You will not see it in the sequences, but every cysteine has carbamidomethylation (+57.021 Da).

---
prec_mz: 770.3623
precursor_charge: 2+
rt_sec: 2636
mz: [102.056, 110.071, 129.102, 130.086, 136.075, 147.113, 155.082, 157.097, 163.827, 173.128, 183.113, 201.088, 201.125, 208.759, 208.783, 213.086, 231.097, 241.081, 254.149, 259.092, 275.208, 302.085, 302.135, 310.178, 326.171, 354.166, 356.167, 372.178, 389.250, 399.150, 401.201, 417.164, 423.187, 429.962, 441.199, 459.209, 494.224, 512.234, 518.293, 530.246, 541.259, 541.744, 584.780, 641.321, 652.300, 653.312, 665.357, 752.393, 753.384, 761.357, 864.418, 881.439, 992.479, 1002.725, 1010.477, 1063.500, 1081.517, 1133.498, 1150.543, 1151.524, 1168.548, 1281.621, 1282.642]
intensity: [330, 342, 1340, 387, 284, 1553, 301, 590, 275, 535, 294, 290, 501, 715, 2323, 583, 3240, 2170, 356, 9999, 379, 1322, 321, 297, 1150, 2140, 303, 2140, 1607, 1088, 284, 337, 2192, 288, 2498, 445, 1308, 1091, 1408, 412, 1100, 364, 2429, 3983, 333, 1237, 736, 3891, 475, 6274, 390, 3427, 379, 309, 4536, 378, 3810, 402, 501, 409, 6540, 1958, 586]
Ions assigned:
* 147.113 = y1
* 275.208 = y2
* 389.250 = y3
* 518.293 = y4
* 665.357 = y5
* 752.393 = y6
* 881.439 = y7
* 1010.477 = y8
* 1081.517 = y9
* 541.259 = y9^2
* 1168.548 = y10
* 584.780 = y10^2
* 1281.621 = y11
* 641.321 = y11^2
* 259.092 = b2
* 372.178 = b3
* 459.209 = b4
* 530.246 = b5
* 129.102 = y1-H2O
* 130.086 = y1-NH3
* 864.418 = y7-NH3
* 1063.500 = y9-H2O
* 1150.543 = y10-H2O
* 1151.524 = y10-NH3
* 241.081 = b2-H2O
* 354.166 = b3-H2O
* 441.199 = b4-H2O
* 512.234 = b5-H2O
* 102.056 = a1
* 231.097 = a2
* 761.357 = prec-H2O^2
* 173.128 = int. LS-CO
* 183.113 = int. LS-H2O
* 201.088 = int. AE
* 201.125 = int. LS
* 401.201 = int. ELSA
* 417.164 = int. SAEE
Call: EELSAEESFENKK (very strong, 99%)
Mods: none
Theoretical neutral mass: 1538.7100 Da
Mass error: +0.0 ppm
Explained intensity: 80%
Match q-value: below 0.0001
Residues the ladder does not order: none

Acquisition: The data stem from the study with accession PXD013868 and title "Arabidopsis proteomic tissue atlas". Sample origin: Arabidopsis thaliana. Atlas of the proteome and phosphoproteome of 30 tissues of Arabidopsis thaliana Col-0, with protein complex profiling by size-exclusion chromatography in leaf, flower and root, and a seed protein chase experiment with cycloheximide or MG132 over 8 to 24 h. Each sample was deeply fractionated offline, so runs are fractions of samples. Digested with trypsin. These are HCD spectra acquired on Q Exactive HF.